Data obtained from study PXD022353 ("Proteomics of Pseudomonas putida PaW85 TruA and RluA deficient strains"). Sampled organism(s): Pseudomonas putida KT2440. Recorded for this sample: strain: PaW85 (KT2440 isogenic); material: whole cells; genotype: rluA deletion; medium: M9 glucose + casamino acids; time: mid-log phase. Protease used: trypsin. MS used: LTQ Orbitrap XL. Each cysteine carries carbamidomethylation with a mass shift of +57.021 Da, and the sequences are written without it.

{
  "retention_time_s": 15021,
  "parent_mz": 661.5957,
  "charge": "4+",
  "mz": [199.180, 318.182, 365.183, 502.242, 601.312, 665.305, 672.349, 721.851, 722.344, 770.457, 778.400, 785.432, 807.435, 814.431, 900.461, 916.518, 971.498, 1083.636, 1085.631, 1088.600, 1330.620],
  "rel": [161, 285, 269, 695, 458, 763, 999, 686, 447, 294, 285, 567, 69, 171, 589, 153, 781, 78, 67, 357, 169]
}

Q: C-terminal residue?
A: Lysine [K].

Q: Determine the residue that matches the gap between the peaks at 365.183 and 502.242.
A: The gap amounts to 137.059; the matching residue is histidine (H) at residue mass 137.059.

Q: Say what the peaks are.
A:
y3 +SMK: 365.183
y4 +H: 502.242
y5 +V: 601.312
y6 +A: 672.349
y7 +I: 785.432
y8 +D: 900.461
y9 +A: 971.498
y12(2+) +DNE: 665.305
y13(2+) +L: 721.851
y14(2+) +L: 778.400
b3 +GLF: 318.182
b8: 916.518
b10 +TA: 1088.600

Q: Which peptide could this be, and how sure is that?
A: GLFVKELETALLDNEADIAVHSMK - 0.99

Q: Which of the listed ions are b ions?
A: b3, b8 and b10.

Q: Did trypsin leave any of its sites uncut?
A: 1 skipped, after K5.

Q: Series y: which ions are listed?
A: y3, y4, y5, y6, y7, y8, y9, y12, y13 and y14.

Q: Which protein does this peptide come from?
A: Porphobilinogen deaminase (hemC, Q88RE5), residues 60 to 83.